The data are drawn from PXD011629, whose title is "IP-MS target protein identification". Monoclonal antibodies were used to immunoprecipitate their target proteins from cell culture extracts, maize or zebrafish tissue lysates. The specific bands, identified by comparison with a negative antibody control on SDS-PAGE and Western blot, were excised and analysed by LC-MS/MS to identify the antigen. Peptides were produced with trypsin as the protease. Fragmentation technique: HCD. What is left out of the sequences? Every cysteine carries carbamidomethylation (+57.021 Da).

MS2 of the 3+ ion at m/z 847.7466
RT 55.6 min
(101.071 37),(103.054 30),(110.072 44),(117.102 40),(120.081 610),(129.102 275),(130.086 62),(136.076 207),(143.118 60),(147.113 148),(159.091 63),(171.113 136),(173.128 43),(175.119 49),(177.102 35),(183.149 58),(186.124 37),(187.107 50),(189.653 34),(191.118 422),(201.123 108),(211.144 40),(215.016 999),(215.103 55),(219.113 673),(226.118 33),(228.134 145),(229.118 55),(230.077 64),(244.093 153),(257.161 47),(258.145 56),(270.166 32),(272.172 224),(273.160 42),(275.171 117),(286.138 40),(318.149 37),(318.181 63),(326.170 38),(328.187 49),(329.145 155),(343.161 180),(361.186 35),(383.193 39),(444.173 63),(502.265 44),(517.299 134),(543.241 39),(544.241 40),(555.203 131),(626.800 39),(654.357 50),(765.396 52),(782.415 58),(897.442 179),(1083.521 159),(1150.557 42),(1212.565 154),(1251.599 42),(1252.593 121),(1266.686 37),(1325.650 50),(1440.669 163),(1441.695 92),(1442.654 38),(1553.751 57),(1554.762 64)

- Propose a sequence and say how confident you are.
  * FAVQDVNDVLDLEWDQHLEQK | very high

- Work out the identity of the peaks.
  147.11 y1+, 275.17 y2+, 517.30 y4+, 654.36 y5+, 782.42 y6+, 897.44 y7+, 1083.52 y8+, 1212.57 y9+, 1325.65 y10+, 1440.67 y11+, 1553.75 y12+, 219.11 b2+, 318.18 b3+, 129.10 y1-H2O+, 130.09 y1-NH3+, 257.16 y2-H2O+, 258.15 y2-NH3+, 765.40 y6-NH3+, 544.24 b5-NH3+, 1441.70 b13-NH3+, 191.12 a2+, 143.12 internal-AV-CO, 171.11 internal-AV, 187.11 internal-DV-CO, 201.12 internal-LD-CO, 215.10 internal-DV, 228.13 internal-VQ, 229.12 internal-LD, 230.08 internal-ND, 244.09 internal-QD, 328.19 internal-DVL, 329.15 internal-DVN, 343.16 internal-VQD, 444.17 internal-DVND, 101.07 imm. Q, 110.07 imm. H, 120.08 imm. F, 159.09 imm. W, 1554.76 y12+ M+1

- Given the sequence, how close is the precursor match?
  theoretical_mz=847.7467; error=-0.1 ppm.

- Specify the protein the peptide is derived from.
  Nuclear pore complex protein Nup214 (NUP214, P35658, Homo sapiens), residues 823 to 843.